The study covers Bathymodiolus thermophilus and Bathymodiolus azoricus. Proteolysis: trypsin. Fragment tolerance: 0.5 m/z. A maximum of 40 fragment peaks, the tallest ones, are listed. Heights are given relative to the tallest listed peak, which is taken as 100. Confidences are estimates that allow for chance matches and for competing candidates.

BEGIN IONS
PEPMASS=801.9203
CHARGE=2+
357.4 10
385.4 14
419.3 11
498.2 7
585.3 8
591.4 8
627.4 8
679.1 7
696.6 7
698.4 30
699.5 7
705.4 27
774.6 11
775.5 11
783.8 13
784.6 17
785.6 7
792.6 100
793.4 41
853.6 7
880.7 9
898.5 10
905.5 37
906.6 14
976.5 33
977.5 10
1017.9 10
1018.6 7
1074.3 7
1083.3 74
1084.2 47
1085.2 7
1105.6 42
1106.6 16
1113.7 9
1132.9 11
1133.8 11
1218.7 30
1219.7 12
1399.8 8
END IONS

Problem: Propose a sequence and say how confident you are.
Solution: LDGVIEAISNTANTGK
Estimated probability: 99%

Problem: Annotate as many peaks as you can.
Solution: 792.6 is y(8), 1105.6 is y(11), 905.5 is y(9), 976.5 is y(10), 1218.7 is y(12), 698.4 is b(7), 705.4 is y(7), 1106.6 is y(11) isotope, 906.6 is y(9) isotope, 385.4 is b(4), 1219.7 is y(12) isotope, 419.3 is y(4), 977.5 is y(10) isotope, 898.5 is b(9), 357.4 is a(4), 880.7 is b(9)-H2O, 1113.7 is b(11), 627.4 is b(6), 591.4 is y(6), 1399.8 is b(14), 498.2 is b(5), 699.5 is b(7) isotope, 679.1 is y(14)-H2O 2+